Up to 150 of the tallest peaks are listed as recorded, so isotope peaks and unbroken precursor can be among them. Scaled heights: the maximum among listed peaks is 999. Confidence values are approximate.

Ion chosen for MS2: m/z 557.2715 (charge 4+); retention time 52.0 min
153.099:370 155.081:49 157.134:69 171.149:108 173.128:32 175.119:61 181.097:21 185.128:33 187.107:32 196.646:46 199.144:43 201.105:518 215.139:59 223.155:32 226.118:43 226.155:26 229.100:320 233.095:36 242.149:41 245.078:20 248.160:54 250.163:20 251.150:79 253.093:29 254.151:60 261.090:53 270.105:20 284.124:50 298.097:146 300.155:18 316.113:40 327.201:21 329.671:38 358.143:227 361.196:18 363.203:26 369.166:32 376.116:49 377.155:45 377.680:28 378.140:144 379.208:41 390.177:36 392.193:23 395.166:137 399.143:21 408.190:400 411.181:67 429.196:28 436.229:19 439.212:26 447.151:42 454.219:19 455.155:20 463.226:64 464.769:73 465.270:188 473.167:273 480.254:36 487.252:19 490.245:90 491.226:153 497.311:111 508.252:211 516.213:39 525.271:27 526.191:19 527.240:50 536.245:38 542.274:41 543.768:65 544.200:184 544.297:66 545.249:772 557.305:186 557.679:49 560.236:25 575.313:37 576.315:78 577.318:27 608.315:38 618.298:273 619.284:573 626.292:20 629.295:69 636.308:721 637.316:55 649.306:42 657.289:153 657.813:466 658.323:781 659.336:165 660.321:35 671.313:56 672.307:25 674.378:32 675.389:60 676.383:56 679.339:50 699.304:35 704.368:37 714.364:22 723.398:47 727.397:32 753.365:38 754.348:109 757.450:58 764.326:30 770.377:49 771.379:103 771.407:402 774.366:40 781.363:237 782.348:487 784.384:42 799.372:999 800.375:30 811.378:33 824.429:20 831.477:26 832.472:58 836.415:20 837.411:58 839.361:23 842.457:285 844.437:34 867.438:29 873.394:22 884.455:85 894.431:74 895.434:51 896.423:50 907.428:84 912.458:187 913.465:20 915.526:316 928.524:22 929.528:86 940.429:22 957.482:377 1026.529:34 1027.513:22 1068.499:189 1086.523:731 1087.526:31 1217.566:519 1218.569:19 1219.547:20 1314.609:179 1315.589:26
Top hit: QEHLQYLPMEDAIIHC(cam)TK
ID confidence: 99%
Modified residues: carbamidomethylation on C16; Monoisotopic mass: 2225.0609 Da; Share of listed intensity explained: 67%; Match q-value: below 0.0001; Precursor neutral mass: 2225.057 Da; Order not fixed by the main ion series: Q1-H3, T17-K18
Marked peaks: 157.134 -> internal AI-CO, 185.128 -> internal AI, 201.105 -> internal PM-CO, 223.155 -> internal HL-CO, 229.100 -> internal PM, 233.095 -> internal ME-CO, 242.149 -> internal LQ, 245.078 -> internal ED, 248.160 -> y2, 251.150 -> internal HL, 261.090 -> internal ME, 298.097 -> internal HC(cam), 300.155 -> internal DAI, 316.113 -> internal EDA, 329.671 -> y5(2+), 358.143 -> internal PME, 376.116 -> internal MED, 377.155 -> b3-H2O, 378.140 -> b3-NH3, 379.208 -> internal HLQ, 390.177 -> y3-H2O, 395.166 -> b3, 399.143 -> internal HC(cam)T, 408.190 -> y3, 411.181 -> internal IHC(cam), 429.196 -> internal EDAI, 447.151 -> internal MEDA, 473.167 -> internal PMED, 480.254 -> a4, 490.245 -> b4-H2O, 491.226 -> b4-NH3, 508.252 -> b4, 527.240 -> y4-H2O, 542.274 -> internal HLQY, 543.768 -> y9(2+), 545.249 -> y4, 608.315 -> a5, 618.298 -> b5-H2O, 619.284 -> b5-NH3, 626.292 -> b10-H2O(2+), 636.308 -> b5, 637.316 -> b5 isotope, 649.306 -> y11-NH3(2+), 657.289 -> internal PMEDAI, 657.813 -> y11(2+), 714.364 -> y12(2+), 771.379 -> a6, 771.407 -> y6, 781.363 -> b6-H2O, 782.348 -> b6-NH3, 799.372 -> b6, 800.375 -> b6 isotope, 842.457 -> y7, 912.458 -> b7, 913.465 -> b7 isotope, 957.482 -> y8, 1068.499 -> y9-H2O, 1086.523 -> y9, 1087.526 -> y9 isotope, 1217.566 -> y10, 1218.569 -> y10 isotope, 1314.609 -> y11

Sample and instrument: This sample is of Sordaria macrospora origin. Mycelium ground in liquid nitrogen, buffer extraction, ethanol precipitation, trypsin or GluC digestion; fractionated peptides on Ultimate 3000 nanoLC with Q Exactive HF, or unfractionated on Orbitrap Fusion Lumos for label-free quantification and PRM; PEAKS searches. Conditions of this sample: strain: R19027 (wild type); genotype: wild type; genome: PRJNA391581; material: mycelium; time: 7 days; medium: BMM liquid medium; method: trypsin digestion, pH 8. For digestion, trypsin was used.